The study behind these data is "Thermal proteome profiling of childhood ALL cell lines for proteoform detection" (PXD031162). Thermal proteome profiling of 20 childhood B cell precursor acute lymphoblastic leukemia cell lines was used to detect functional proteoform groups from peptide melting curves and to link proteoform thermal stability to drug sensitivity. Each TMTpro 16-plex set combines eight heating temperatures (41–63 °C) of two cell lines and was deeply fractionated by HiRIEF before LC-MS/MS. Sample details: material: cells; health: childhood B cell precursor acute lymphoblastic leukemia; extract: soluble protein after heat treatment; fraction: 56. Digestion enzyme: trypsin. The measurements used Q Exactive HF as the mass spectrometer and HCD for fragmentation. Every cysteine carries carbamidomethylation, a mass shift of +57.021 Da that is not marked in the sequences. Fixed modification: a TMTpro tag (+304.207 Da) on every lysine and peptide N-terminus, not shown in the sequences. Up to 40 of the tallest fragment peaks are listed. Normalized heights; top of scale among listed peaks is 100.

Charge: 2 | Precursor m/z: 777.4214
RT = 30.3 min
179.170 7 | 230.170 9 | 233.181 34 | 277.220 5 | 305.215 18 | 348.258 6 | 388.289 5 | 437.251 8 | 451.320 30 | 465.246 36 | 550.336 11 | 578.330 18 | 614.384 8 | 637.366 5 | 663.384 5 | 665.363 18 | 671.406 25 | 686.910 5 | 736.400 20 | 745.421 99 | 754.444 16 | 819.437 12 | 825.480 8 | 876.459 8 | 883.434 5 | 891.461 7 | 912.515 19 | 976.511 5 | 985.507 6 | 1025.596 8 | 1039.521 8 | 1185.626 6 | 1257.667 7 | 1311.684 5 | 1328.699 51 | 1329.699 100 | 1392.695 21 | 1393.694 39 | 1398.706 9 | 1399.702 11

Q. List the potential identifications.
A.
  CISAM(+15.99)GYK, 0.99

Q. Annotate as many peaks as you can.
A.
intact tag	305.215
a1	437.251
y1	451.320
b1	465.246
a2	550.336
b2	578.330
y2	614.384
a3	637.366
b3	665.363
y3	671.406
b4	736.400
precursor-CH4SO(2+)	745.421
y4-CH4SO	754.444
b5-CH4SO	819.437
y5-CH4SO	825.480
b6-CH4SO	876.459
b5	883.434
y6-CH4SO	912.515
y6	976.511
y7-CH4SO	1025.596
b7-CH4SO	1039.521

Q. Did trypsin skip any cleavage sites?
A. No, none.

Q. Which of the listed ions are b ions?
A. b1, b2, b3, b4 and b5.

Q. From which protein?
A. Leupaxin (LPXN, O60711), residues 340 to 347.